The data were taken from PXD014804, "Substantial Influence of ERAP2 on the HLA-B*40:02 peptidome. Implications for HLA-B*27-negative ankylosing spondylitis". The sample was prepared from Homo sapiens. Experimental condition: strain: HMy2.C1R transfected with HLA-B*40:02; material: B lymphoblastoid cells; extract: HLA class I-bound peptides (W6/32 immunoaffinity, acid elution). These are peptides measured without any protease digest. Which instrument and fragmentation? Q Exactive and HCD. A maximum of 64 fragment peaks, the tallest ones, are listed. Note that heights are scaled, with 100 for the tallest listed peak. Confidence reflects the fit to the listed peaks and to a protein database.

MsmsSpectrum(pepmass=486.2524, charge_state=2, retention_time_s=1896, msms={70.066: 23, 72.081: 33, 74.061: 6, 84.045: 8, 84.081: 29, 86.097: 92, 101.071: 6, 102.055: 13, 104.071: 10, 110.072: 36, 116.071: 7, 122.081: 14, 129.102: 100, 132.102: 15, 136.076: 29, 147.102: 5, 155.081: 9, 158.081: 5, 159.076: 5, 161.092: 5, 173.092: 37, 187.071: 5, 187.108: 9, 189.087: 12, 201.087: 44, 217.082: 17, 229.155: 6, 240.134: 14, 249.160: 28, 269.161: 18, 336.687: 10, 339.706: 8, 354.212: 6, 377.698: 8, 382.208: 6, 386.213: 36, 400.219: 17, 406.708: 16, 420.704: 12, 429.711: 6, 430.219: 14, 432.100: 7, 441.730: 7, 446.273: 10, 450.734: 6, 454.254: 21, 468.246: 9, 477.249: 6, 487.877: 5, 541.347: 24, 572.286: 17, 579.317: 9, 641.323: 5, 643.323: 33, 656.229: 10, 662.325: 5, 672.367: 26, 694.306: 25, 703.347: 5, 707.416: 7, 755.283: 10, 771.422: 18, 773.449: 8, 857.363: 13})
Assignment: AEKAGM(ox)VHL
ID confidence: 0.99
Molecular formula: C41H70N12O13S
Precursor error: -0.4 ppm
Matched intensity: 50%
Bond coverage: 6 of 8
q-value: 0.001
Protein: Metalloendopeptidase OMA1, mitochondrial (OMA1, Q96E52)
Protein's organism: Homo sapiens
Residues the ladder does not order: G5-V7
Labelled peaks:
y1 132.10
y2 269.16
y5 572.29
y6 643.32
y7 771.42
y7(2+) 386.21
y8(2+) 450.73
b2 201.09
b4 400.22
b7 703.35
b8(2+) 420.70
y7-CH4SO 707.42
y7-CH4SO(2+) 354.21
y7-NH3(2+) 377.70
y8-H2O(2+) 441.73
b4-H2O 382.21
a2 173.09
parent-CH4SO(2+) 454.25
parent-H2O(2+) 477.25
imm V 72.08
imm E-H2O 84.05
imm K-NH3 84.08
imm L/I 86.10
imm E 102.06
imm H 110.07